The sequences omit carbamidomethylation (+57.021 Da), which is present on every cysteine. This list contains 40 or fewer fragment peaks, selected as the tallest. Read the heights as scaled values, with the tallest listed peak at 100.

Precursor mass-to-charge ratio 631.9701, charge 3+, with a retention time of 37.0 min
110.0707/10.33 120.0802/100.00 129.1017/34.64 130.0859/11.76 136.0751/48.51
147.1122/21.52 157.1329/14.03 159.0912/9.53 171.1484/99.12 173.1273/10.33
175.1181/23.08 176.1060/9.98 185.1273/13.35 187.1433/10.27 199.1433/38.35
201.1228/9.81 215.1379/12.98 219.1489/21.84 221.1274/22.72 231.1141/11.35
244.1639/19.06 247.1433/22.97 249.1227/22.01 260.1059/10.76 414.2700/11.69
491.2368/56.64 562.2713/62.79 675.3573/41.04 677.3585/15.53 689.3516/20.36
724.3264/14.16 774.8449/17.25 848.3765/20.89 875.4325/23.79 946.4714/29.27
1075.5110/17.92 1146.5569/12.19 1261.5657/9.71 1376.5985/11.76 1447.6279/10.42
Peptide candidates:
1) VVFTADDAEAWAERGEK (99%)
Theoretical neutral mass: 1892.8905 Da
Precursor error: -1.0 ppm
Explained intensity: 60%
Bond coverage: 11 of 16
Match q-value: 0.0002
Peak annotations: immonium F at 120.0802, a_2 at 171.1484, b_2 at 199.1433, y_1-H2O at 129.1017, y_8 at 946.4714, y_7 at 875.4325, VF internal at 247.1433, FT-CO internal at 221.1274, FT internal at 249.1227, VF-CO internal at 219.1489, y_1 at 147.1122, y_15(2+) at 848.3765, y_6 at 689.3516, y_9 at 1075.5110, y_14(2+) at 774.8449, y_13(2+) at 724.3264, y_10 at 1146.5569, y_1-NH3 at 130.0859, y_12 at 1376.5985, y_13 at 1447.6279, y_11 at 1261.5657, immonium W at 159.0912

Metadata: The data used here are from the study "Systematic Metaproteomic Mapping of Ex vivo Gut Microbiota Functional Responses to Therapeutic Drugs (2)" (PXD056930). The sample: organism: human gut metagenome; material: feces (ex vivo cultured gut microbiota). The sample was digested using trypsin. The peptide ions were fragmented by HCD; the mass spectrometer was Orbitrap Exploris 480.